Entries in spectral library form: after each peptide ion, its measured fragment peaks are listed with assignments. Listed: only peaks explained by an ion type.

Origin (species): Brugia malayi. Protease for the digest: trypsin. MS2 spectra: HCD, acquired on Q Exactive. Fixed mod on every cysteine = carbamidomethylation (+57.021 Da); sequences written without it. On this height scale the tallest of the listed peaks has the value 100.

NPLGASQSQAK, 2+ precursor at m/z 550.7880
[101.071,6] = Q immonium
[129.102,7] = y1-H2O
[130.086,8] = y1-NH3
[147.112,18] = y1
[171.113,7] = int(LG)
[183.149,25] = int(PL-CO)
[184.108,6] = a2
[195.076,10] = b2-NH3
[198.086,8] = int(SQ-H2O)
[211.144,7] = int(PL)
[212.103,19] = b2
[216.097,28] = int(SQ)
[218.149,18] = y2
[307.175,6] = b3-H2O
[308.159,54] = b3-NH3
[325.186,28] = b3
[346.207,8] = y3
[433.240,18] = y4
[493.765,24] = y10(2+)
[541.780,22] = p-H2O(2+)
[648.330,23] = y6
[719.364,7] = y7
[776.387,100] = y8
[889.470,18] = y9
ID confidence: 99%

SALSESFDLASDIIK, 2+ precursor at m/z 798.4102
[102.055,18] = E immonium
[120.081,100] = F immonium
[129.102,32] = y1-H2O
[130.086,17] = y1-NH3
[131.081,19] = a2
[147.113,22] = y1
[159.076,39] = b2
[254.150,10] = b3-H2O
[260.197,10] = y2
[272.160,16] = b3
[300.156,9] = int(DLA)
[341.181,16] = b4-H2O
[350.134,11] = int(SFD)
[359.192,12] = b4
[387.187,13] = int(DLAS)
[575.339,10] = y5
[646.375,12] = y6
[759.459,8] = y7
[874.485,16] = y8
[1021.552,15] = y9
[1108.586,23] = y10
[1324.672,17] = y12
ID confidence: 99%

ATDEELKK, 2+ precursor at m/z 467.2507
[102.056,14] = E immonium
[129.103,100] = y1-H2O
[130.087,27] = y1-NH3
[145.098,34] = a2
[147.113,30] = y1
[155.082,19] = b2-H2O
[173.093,23] = b2
[270.109,7] = b3-H2O
[275.208,15] = y2
[346.125,7] = int(TDE)
[374.121,18] = int(DEE)
[388.293,11] = y3
[431.730,19] = y7(2+)
[458.244,11] = p-H2O(2+)
[517.336,8] = y4
[646.378,15] = y5
[743.401,8] = y6-H2O
[761.406,44] = y6
[862.453,9] = y7
ID confidence: 90%

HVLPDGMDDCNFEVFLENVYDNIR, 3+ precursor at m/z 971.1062
[110.071,26] = H immonium
[120.080,100] = F immonium
[136.075,8] = Y immonium
[175.118,12] = y1
[209.139,28] = a2
[237.134,16] = b2
[270.107,7] = int(PDG)
[332.206,54] = b3-H2O
[350.216,30] = b3
[402.243,14] = y3
[517.271,24] = y4
[641.820,8] = y10(2+)
[680.330,52] = y5
[701.274,37] = b12(2+)
[750.351,10] = b7
[765.795,14] = b13(2+)
[815.330,24] = b14(2+)
[893.435,13] = y7
[1022.476,30] = y8
[1135.561,10] = y9
[1282.631,12] = y10
ID confidence: 99%